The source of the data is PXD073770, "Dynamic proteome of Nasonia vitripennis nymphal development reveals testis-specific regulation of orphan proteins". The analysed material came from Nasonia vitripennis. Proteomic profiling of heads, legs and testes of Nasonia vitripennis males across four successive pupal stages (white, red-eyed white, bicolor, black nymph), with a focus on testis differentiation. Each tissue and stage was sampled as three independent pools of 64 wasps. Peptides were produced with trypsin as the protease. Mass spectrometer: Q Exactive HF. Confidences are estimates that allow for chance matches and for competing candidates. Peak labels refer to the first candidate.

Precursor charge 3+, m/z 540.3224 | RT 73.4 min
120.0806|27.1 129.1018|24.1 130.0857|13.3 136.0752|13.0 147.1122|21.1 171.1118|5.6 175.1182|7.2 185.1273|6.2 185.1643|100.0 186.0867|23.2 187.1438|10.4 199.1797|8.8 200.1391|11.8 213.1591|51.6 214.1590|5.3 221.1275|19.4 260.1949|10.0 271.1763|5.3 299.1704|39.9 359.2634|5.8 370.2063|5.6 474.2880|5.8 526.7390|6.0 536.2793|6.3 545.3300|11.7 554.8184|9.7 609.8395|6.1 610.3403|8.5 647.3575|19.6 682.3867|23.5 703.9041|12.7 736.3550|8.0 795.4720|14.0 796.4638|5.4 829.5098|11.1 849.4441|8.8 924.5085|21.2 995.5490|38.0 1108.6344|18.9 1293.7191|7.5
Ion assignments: 129.1018 is y1-18, 130.0857 is y1-17, 147.1122 is y1, 171.1118 is IG internal, 185.1273 is LA internal, 185.1643 is a2, 186.0867 is GQ internal, 213.1591 is b2, 260.1949 is y2, 299.1704 is IGQ internal, 359.2634 is y3, 370.2063 is GQLA internal, 474.2880 is y4, 545.3300 is y5, 554.8184 is y10^2+, 609.8395 is y11-18^2+, 610.3403 is y11-17^2+, 647.3575 is y12^2+, 682.3867 is y6, 703.9041 is y13^2+, 795.4720 is y7, 924.5085 is y8, 995.5490 is y9, 1108.6344 is y10, 1293.7191 is y12
Likeliest peptide: IVIGQLAEIHADVLK
Posterior probability: 0.99
Could also be: nothing close
PTMs: none
Elemental formula: C74H127N19O21
Calculated monoisotopic mass: 1617.9454 Da
Matched intensity: 77%
Cleavages seen: 12 of 14
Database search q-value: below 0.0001
Organism: Nasonia vitripennis
Measured neutral mass: 1617.945 Da